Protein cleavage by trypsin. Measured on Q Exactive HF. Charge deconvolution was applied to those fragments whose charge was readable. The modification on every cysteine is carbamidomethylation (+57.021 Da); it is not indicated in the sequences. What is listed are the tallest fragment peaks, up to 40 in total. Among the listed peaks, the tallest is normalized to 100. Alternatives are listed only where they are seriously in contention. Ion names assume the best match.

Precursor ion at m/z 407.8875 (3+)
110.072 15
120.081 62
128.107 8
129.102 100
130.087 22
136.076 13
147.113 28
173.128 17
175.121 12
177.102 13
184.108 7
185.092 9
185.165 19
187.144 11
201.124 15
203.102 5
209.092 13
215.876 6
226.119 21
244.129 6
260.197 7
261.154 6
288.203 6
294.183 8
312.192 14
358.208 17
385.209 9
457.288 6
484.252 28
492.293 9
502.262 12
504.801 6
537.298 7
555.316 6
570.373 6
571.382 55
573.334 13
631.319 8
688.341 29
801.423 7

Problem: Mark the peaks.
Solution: {"147.113": "y1", "261.154": "y2", "358.208": "y3", "502.262": "y5", "201.124": "b2", "129.102": "y1-18", "130.087": "y1-17", "244.129": "y2-17", "484.252": "y5-18", "631.319": "y6-18", "688.341": "y7-18", "801.423": "y8-18", "385.209": "b4-18", "555.316": "b6-18", "173.128": "a2", "185.092": "SP internal", "203.102": "TT internal", "120.081": "immonium F"}

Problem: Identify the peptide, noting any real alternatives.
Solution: VTTTIGFGSPNK [99%]